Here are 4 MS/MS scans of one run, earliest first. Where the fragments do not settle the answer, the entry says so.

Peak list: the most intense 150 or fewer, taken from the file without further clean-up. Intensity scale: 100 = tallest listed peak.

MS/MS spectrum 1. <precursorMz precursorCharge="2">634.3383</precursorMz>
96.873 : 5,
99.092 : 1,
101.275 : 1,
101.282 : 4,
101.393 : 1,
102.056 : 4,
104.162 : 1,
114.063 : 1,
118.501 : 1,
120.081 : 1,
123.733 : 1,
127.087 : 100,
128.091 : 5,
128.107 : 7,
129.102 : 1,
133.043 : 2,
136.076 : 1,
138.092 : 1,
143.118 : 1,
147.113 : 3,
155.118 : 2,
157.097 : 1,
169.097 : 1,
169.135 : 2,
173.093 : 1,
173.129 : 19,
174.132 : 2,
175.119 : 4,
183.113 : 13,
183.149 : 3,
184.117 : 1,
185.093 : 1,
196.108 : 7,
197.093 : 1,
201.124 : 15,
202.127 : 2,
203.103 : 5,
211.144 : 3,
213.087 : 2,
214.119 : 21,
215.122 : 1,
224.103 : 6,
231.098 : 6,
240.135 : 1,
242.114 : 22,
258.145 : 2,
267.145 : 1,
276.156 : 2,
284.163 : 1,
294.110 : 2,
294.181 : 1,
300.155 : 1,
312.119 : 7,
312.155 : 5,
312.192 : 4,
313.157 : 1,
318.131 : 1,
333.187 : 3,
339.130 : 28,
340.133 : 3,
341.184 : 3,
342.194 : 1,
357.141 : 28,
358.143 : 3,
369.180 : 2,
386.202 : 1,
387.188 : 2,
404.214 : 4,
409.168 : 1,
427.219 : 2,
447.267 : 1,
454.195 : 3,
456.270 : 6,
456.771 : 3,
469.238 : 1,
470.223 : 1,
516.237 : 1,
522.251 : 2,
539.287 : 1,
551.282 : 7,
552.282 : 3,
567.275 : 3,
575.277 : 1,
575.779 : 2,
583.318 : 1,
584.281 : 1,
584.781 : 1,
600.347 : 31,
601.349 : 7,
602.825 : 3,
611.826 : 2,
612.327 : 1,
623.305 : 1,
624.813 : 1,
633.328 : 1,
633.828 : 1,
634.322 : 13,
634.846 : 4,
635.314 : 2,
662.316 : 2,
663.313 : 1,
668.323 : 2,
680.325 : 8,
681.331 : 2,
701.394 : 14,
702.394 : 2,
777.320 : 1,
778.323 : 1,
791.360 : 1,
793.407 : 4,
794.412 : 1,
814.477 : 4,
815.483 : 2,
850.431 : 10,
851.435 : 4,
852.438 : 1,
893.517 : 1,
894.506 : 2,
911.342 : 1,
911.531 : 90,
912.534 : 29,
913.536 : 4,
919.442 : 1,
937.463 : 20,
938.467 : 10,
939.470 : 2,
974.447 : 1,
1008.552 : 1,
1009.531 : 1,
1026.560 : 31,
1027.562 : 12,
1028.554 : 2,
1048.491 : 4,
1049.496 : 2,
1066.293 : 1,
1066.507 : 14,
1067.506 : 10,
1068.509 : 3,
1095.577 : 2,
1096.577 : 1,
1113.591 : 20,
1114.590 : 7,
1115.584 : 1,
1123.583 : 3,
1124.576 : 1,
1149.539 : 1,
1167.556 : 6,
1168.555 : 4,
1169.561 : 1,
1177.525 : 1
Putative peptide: [Carbamidomethyl]-PSDPLTPAVSAR
Confidence: likely
Matched peaks: a1 127.087 | y9 911.531 | y6 600.347 | y10 1026.560 | y9 isotope 912.534 | b3-H2O 339.130 | b3 357.141 | b2 242.114 | a2 214.119 | y11 1113.591 | y7 701.394 | y10 isotope 1027.562 | y11 isotope 1114.590 | y6 isotope 601.349 | y9++ 456.270 | b2-H2O 224.103 | a1 isotope 128.091 | PLT internal 312.192 | y1 175.119 | y8 814.477 | y9 2nd isotope 913.536 | b3 isotope 358.143 | b3-H2O isotope 340.133 | PL-CO internal 183.149 | y3 333.187 | PL internal 211.144 | b4 454.195 | b5 567.275 | y9++ isotope 456.771 | DP internal 213.087 | b6 668.323 | y8 isotope 815.483 | y9-NH3 894.506 | y11-H2O 1095.577 | AVS internal 258.145 | y7 isotope 702.394 | DPLT internal 427.219 | y7-H2O++ 342.194 | y6-NH3 583.318 | y11 2nd isotope 1115.584 | y10-NH3 1009.531 | PA internal 169.097 | y11-H2O isotope 1096.577 | a2 isotope 215.122 | y9-H2O 893.517 | DP-CO internal 185.093 | PLT-H2O internal 294.181 | y10-H2O 1008.552 | y9-H2O++ 447.267 | AVS-H2O internal 240.135

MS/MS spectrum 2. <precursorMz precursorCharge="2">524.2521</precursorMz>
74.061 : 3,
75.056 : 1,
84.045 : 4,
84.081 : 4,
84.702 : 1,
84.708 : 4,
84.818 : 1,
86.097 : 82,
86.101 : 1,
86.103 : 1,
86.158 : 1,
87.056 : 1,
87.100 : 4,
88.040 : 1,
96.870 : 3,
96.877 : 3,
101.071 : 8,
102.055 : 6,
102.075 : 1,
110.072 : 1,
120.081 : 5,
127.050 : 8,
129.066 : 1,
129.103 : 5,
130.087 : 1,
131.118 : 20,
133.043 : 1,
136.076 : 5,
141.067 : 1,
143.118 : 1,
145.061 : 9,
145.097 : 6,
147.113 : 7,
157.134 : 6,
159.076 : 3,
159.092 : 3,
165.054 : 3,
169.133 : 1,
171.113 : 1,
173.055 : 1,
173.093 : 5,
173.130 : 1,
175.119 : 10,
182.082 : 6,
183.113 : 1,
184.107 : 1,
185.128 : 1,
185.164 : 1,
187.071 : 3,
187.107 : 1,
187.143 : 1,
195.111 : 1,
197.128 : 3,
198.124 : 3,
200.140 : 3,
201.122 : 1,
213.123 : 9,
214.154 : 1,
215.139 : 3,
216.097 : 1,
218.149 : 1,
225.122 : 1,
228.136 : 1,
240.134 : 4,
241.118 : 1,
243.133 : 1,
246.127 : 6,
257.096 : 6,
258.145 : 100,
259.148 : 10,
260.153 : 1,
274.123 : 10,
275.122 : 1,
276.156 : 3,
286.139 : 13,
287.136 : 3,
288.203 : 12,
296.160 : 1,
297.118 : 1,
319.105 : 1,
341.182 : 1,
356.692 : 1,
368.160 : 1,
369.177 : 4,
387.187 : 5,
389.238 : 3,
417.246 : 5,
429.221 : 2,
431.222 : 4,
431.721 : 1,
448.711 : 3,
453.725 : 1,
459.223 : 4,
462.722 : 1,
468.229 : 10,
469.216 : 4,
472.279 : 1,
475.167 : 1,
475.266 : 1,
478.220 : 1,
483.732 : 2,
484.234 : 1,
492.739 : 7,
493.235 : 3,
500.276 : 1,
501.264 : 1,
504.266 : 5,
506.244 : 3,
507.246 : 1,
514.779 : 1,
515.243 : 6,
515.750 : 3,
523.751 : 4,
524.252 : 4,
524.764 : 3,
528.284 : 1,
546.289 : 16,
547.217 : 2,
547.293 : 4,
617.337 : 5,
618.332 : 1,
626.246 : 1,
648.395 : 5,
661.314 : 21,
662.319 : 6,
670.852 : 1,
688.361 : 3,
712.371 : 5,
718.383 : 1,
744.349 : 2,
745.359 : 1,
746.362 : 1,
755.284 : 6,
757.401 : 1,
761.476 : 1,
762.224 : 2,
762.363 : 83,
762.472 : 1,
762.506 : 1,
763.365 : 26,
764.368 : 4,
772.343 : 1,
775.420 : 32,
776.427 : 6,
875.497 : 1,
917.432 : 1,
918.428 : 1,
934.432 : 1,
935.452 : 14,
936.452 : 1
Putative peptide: [Carbamidomethyl]-DLTDEELR
Confidence: likely
Close rivals: D[Carbamidomethyl]LTDEELR, long shot
Matched peaks under the best match: a2 258.145 | y6 762.363 | imm. L/I 86.097 | y6 isotope 763.365 | y5 661.314 | y4 546.289 | b2 286.139 | y2 288.203 | y1 175.119 | a2 isotope 259.148 | a1 145.061 | y5 isotope 662.319 | imm. E 102.055 | precursor-H2O++ 515.243 | y3 417.246 | b3 387.187 | precursor++ 524.252 | y6 2nd isotope 764.368 | y4 isotope 547.293 | imm. E-H2O 84.045 | b3-H2O 369.177 | imm. T 74.061 | LT internal 215.139 | LT-H2O internal 197.128 | y7-H2O++ 429.221 | y6-H2O 744.349 | TDEE internal 475.167 | EL internal 243.133 | b1 173.055 | imm. D 88.040 | EL-H2O internal 225.122 | a2 2nd isotope 260.153 | LT-CO internal 187.143

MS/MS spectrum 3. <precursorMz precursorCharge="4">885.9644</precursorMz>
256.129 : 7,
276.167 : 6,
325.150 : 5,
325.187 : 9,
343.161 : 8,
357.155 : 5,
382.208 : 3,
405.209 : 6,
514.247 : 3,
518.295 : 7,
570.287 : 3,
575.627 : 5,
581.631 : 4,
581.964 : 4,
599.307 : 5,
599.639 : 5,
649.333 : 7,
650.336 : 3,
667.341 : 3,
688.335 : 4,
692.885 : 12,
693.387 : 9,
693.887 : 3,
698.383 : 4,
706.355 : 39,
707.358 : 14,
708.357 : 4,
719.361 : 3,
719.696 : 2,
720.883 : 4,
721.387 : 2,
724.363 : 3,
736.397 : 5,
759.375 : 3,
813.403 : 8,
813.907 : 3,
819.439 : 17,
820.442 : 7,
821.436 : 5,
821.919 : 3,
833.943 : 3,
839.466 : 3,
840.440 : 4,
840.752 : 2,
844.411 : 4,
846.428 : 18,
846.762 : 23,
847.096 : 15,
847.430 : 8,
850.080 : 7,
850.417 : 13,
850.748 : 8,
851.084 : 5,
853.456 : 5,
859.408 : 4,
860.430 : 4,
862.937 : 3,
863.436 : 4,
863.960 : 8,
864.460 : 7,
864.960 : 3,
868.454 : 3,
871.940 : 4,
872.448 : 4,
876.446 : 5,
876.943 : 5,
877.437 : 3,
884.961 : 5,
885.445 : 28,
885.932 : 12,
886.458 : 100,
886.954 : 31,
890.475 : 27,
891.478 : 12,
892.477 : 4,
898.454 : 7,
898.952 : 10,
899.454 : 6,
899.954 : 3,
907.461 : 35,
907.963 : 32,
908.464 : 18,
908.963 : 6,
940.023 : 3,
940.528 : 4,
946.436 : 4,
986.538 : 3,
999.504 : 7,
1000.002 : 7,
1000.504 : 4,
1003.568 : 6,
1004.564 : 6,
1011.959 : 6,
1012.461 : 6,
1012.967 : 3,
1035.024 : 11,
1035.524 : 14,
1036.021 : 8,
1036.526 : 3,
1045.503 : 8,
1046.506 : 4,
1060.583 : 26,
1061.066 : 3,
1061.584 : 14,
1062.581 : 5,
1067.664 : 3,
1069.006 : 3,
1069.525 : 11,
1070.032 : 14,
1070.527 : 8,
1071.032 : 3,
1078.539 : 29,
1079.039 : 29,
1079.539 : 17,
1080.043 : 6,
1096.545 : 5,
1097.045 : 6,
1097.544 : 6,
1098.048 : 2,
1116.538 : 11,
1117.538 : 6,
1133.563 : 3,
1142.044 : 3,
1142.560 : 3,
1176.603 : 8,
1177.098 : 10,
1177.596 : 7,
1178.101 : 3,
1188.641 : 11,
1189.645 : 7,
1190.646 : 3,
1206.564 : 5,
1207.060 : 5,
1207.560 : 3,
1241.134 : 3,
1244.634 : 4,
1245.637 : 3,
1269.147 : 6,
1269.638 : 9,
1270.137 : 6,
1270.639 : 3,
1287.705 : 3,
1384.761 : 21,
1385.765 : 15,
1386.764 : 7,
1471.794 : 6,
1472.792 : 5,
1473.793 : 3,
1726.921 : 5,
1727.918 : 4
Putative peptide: RSAASGSAGGGSVAKPVSNTAP[Oxidation]AASPVQGIALGMIETR isolated at M+1
Confidence: near certain
Matched peaks: y6 706.355 | b21++ 907.461 | b21++ isotope 907.963 | b25++ 1078.539 | b25++ isotope 1079.039 | y8 890.475 | y10 1060.583 | b29+++ isotope 846.762 | y13 1384.761 | b21++ 2nd isotope 908.464 | b29+++ 846.428 | b25++ 2nd isotope 1079.539 | y7 819.439 | y13 isotope 1385.765 | b29+++ 2nd isotope 847.096 | y10 isotope 1061.584 | b24++ isotope 1035.524 | y6 isotope 707.358 | b25-H2O++ isotope 1070.032 | y8 isotope 891.478 | y13++ 692.885 | b25-H2O++ 1069.525 | y11 1188.641 | b24++ 1035.024 | b14 1116.538 | b21-NH3++ 898.952 | b27++ isotope 1177.098 | PVQ internal 325.187 | y13++ isotope 693.387 | b29++ isotope 1269.638 | b25-H2O++ 2nd isotope 1070.527 | b29+++ 3rd isotope 847.430 | y17++ 863.960 | b27++ 1176.603 | b24++ 2nd isotope 1036.021 | P[Oxidation]AAS internal 343.161 | b13 1045.503 | b27++ 2nd isotope 1177.596 | y7 isotope 820.442 | b23++ 999.504 | y13 2nd isotope 1386.764 | y5 649.333 | AP[Oxidation]A internal 256.129 | y11 isotope 1189.645 | b21-H2O++ 898.454 | b23++ isotope 1000.002 | y4 518.295 | y17++ isotope 864.460 | b21-NH3++ isotope 899.454 | y9 1003.568 | b25++ 3rd isotope 1080.043 | y3 405.209 | b29++ 1269.147 | b14 isotope 1117.538 | y14 1471.794 | y2 276.167 | y9 isotope 1004.564 | b21++ 3rd isotope 908.963 | b29++ 2nd isotope 1270.137 | y10 2nd isotope 1062.581 | y17 1726.921 | y14 isotope 1472.792 | y14++ 736.397 | b11 859.408 | b20++ 871.940 | b20+++ 581.631 | b15 1244.634 | y6 2nd isotope 708.357 | y17 isotope 1727.918 | b20++ isotope 872.448 | b23++ 2nd isotope 1000.504 | b13 isotope 1046.506 | b20+++ isotope 581.964 | b8 688.335 | b12 946.436 | y8 2nd isotope 892.477 | b17++ 720.883 | b20-H2O++ isotope 863.436 | y17++ 2nd isotope 864.960 | b24++ 3rd isotope 1036.526 | y12 1287.705 | b27++ 3rd isotope 1178.101 | b20-H2O++ 862.937 | PVQG internal 382.208 | b13-H2O++ 514.247 | b29++ 3rd isotope 1270.639 | y13++ 2nd isotope 693.887 | b21-NH3++ 2nd isotope 899.954 | y9-NH3 986.538 | b25+++ 719.361 | y5 isotope 650.336 | PVSNTA internal 570.287 | y14 2nd isotope 1473.793 | b15 isotope 1245.637 | y11 2nd isotope 1190.646 | b25-H2O++ 3rd isotope 1071.032 | b25+++ isotope 719.696 | b17++ isotope 721.387

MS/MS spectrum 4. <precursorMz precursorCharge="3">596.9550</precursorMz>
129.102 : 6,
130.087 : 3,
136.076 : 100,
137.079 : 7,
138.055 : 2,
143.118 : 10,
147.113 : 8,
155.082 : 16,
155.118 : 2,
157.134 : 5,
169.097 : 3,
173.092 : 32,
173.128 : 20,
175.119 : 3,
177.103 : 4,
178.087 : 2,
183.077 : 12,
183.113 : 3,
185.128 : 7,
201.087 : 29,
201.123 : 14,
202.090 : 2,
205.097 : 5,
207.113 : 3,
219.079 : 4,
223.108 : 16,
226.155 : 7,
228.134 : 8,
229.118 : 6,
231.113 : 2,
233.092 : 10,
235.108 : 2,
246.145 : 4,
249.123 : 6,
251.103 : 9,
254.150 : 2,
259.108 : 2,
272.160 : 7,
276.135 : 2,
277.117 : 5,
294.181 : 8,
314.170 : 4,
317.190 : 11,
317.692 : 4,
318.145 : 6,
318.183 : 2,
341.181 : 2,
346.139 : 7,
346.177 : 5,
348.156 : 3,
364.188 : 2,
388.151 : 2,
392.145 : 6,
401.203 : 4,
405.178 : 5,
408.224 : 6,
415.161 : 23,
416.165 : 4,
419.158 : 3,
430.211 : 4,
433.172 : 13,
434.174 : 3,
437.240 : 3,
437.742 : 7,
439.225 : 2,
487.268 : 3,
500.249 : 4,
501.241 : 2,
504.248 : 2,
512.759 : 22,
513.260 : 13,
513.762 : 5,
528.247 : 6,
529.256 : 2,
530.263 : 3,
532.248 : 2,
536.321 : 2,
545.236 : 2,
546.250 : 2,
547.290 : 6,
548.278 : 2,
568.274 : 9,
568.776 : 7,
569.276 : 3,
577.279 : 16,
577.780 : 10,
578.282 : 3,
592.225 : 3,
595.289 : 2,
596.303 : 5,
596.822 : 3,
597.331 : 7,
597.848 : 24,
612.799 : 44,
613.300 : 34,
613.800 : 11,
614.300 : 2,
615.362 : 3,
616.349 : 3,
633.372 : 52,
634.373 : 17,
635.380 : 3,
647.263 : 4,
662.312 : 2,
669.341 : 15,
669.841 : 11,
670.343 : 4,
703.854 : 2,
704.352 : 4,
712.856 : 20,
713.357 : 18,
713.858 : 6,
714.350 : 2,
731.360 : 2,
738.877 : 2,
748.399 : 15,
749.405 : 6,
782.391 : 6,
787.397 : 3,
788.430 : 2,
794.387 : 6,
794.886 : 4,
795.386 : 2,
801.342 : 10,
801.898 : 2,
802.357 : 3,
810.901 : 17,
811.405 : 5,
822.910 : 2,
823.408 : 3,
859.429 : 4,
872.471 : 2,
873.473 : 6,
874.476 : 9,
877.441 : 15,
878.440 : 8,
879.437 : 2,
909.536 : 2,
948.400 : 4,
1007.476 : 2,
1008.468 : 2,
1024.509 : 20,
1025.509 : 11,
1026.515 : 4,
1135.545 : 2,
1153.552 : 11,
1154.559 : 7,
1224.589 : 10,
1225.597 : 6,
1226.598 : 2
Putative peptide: DLDGYAEDC[Carbamidomethyl]VRIFSK isolated at M+1
Confidence: toss-up
Matched peaks: imm. Y 136.076 | y10++ 612.799 | y10++ isotope 613.300 | y8++ 512.759 | y8 1024.509 | y9++ 577.279 | a2 201.123 | y8++ isotope 513.260 | y8 isotope 1025.509 | y10++ 2nd isotope 613.800 | y9 1153.552 | y9++ isotope 577.780 | y10 1224.589 | y9-H2O++ 568.274 | y1 147.113 | imm. Y isotope 137.079 | y9 isotope 1154.559 | y9-H2O++ isotope 568.776 | y10 isotope 1225.597 | y1-H2O 129.102 | b2 229.118 | y8++ 2nd isotope 513.762 | y8 2nd isotope 1026.515 | y9++ 2nd isotope 578.282 | y1-NH3 130.087 | y9-H2O++ 2nd isotope 569.276 | y8-NH3++ 504.248 | y10 2nd isotope 1226.598 | y10++ 3rd isotope 614.300 | y9-H2O 1135.545 | y8-NH3 1007.476

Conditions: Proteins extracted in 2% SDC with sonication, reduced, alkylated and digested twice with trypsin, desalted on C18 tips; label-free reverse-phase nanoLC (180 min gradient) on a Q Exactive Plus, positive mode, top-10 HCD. Digest: trypsin. Fragmented by HCD.